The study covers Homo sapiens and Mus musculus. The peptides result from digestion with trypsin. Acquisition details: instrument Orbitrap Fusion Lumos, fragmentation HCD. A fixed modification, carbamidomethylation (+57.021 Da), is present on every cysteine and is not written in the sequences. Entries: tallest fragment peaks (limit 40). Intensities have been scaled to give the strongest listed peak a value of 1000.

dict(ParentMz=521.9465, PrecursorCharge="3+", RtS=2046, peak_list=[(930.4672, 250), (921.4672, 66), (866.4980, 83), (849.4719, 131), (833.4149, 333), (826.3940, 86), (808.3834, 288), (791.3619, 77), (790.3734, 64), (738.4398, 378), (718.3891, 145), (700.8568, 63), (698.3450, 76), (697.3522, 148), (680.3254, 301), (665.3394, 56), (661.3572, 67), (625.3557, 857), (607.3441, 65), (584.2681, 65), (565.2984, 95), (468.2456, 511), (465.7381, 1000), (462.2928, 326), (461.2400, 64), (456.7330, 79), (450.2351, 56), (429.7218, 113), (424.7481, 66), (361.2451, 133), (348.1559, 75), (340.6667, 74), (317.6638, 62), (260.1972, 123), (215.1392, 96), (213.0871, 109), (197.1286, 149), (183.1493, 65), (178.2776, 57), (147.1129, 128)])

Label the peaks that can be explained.
147.1129 y1 +K, 260.1972 y2 +L, 361.2451 y3 +T, 462.2928 y4 +T, 625.3557 y5 +Y, 738.4398 y6 +L, 866.4980 y7 +Q, 661.3572 y11++, 826.3940 b7, 607.3441 y5-H2O, 849.4719 y7-NH3, 424.7481 y7-H2O++, 468.2456 b4-H2O, 565.2984 b5-H2O, 680.3254 b6-H2O, 340.6667 b6-H2O++, 808.3834 b7-H2O, 921.4672 b8-H2O, 461.2400 b8-H2O++, 700.8568 b12-NH3++, 215.1392 a2, 213.0871 internal-DP

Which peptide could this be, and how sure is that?
ELKDPDQLYTTLK (prob. 0.99)

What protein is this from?
Histone acetyltransferase KAT2A (KAT2A, Q92830, Homo sapiens), residues 726 to 738 (not unique: other genes encoding it, 1).

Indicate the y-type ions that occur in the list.
y1, y2, y3, y4, y5, y6, y7 and y11.

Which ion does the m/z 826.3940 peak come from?
m/z 826.3940 is due to b7, that is, the first 7 residues (ELKDPDQ), charge 1+.

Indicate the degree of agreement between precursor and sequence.
Calculated m/z 521.9470 implies an error of -1.0 ppm.